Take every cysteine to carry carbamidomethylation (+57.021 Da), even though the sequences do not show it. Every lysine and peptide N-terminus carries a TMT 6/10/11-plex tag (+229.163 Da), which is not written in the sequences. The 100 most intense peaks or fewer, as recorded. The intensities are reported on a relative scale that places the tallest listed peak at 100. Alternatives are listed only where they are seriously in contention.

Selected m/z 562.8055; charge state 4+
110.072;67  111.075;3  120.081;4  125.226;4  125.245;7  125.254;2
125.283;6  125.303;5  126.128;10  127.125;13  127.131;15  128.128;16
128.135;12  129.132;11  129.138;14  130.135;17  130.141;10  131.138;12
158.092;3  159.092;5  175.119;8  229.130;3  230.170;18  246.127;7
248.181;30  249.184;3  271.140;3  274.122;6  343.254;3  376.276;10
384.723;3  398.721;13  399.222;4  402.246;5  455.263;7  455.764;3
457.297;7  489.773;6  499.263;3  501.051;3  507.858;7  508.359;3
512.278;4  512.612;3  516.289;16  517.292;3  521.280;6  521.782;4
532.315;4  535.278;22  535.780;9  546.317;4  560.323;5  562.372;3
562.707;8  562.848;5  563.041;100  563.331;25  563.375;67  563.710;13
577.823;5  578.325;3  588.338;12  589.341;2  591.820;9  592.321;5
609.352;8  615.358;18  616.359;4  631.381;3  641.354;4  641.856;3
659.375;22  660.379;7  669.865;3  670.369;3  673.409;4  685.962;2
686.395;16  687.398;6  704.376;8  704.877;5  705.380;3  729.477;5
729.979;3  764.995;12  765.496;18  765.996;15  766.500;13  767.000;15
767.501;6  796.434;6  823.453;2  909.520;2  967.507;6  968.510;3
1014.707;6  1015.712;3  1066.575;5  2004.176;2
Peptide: INMAHLCIVGSHAVNGVAR (very high, 99%)
Modifications: only the fixed ones; Monoisotopic mass: 2247.1932 Da; Error: -0.1 ppm; Intensity explained: 52%; Bonds covered: 16 of 18
Assignments:
- immonium H, 110.07
- immonium H M+1, 111.08
- tag reporter, 126.13
- tag reporter, 127.13
- tag reporter, 127.13
- tag reporter, 128.13
- tag reporter, 128.14
- tag reporter, 129.13
- tag reporter, 129.14
- tag reporter, 130.14
- tag reporter, 130.14
- tag reporter, 131.14
- y1-NH3, 158.09
- y1, 175.12
- y2-NH3, 229.13
- cleaved tag, 230.17
- int. LC-CO, 246.13
- int. VNG, 271.14
- int. LC, 274.12
- b1, 343.25
- b5^2, 398.72
- b5^2 M+1, 399.22
- y4, 402.25
- b6^2, 455.26
- b6^2 M+1, 455.76
- b2, 457.30
- y5-NH3, 499.26
- y5, 516.29
- y5 M+1, 517.29
- b7^2, 535.28
- b7^2 M+1, 535.78
- b3, 588.34
- b3 M+1, 589.34
- b8^2, 591.82
- b8^2 M+1, 592.32
- y6, 615.36
- y6 M+1, 616.36
- a4, 631.38
- b9^2, 641.35
- b9^2 M+1, 641.86
- b4, 659.38
- b4 M+1, 660.38
- b10^2, 669.87
- b10^2 M+1, 670.37
- y7, 686.40
- y7 M+1, 687.40
- b11-H2O^2, 704.38
- b11-H2O^2 M+1, 704.88
- b11-H2O^2 M+2, 705.38
- b5, 796.43
- y8, 823.45
- b6, 909.52
- y10, 967.51
- y10 M+1, 968.51
- y11, 1066.58

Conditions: Taxon: Gadus morhua. Peptides were produced with trypsin as the protease. Instrument and fragmentation method: Q Exactive, HCD.